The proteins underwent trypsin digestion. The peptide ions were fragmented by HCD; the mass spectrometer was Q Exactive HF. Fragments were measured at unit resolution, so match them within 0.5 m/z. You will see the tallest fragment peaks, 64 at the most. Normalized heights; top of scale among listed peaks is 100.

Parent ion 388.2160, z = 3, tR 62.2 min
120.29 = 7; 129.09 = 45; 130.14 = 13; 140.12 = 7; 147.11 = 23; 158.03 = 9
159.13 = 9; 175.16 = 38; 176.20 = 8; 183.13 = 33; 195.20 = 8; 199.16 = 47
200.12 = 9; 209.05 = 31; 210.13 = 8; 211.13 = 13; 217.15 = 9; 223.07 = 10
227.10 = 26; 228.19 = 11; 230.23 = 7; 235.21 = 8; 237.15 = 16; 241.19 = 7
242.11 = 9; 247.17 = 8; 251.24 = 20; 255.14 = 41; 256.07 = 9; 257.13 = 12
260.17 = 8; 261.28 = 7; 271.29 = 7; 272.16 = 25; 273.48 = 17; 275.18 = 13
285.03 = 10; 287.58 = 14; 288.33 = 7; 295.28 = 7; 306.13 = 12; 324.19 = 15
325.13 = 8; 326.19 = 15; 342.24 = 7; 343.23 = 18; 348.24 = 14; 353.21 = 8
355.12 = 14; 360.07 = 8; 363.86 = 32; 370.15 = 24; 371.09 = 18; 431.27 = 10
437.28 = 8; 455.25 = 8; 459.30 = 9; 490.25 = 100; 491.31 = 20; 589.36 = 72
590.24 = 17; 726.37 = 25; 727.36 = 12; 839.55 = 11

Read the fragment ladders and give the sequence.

The precursor ion at m/z 388.2160 carries charge 3+, so its neutral mass is 1161.626 Da.

y ladder, read from the C-terminal end, beginning with water plus a proton (19.018):
y1 175.16: +156.14 = R
y2 272.16: +97.00 = P
y3 343.23: +71.07 = A
y4 490.25: +147.02 = F
y5 589.36: +99.11 = V
y6 726.37: +137.01 = H
y7 839.55: +113.18 = L/I
Intact peptide (MH+) less the final y ion: 323.08 = a gap that fits C(+57.02) + Y, or H + W (order open)

For the b series, read from the N-terminus and start from a proton (1.007):
b2 227.10: +226.09 = a gap that fits E + P, or L/I + L/I (order open)
b3 324.19: +97.09 = P
b4 437.28: +113.09 = L/I

Sequence with mass gaps: <226.09>PLHVFAPR. Mass does not tell L from I, so L stands for either.

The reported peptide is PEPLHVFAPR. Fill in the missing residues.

226.09 Da is PE, whose residues add up to 226.095.
Its calculated mass is 1161.629 Da, and the precursor gives 1161.626.

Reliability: 99%
Ions assigned:
y1 +R 175.16
y2 +P 272.16
y3 +A 343.23
y4 +F 490.25
y5 +V 589.36
y5 2+ 295.28
y6 +H 726.37
y6 2+ 363.86
y7 +L 839.55
b2 +PE 227.10
b3 +P 324.19
b4 +L 437.28
b5 2+ +H 287.58
y2-NH3 255.14
y3-NH3 326.19
b2-H2O 209.05
b3-H2O 306.13
a2 199.16
y4 iso1 491.31
y5 iso1 590.24
y6 iso1 727.36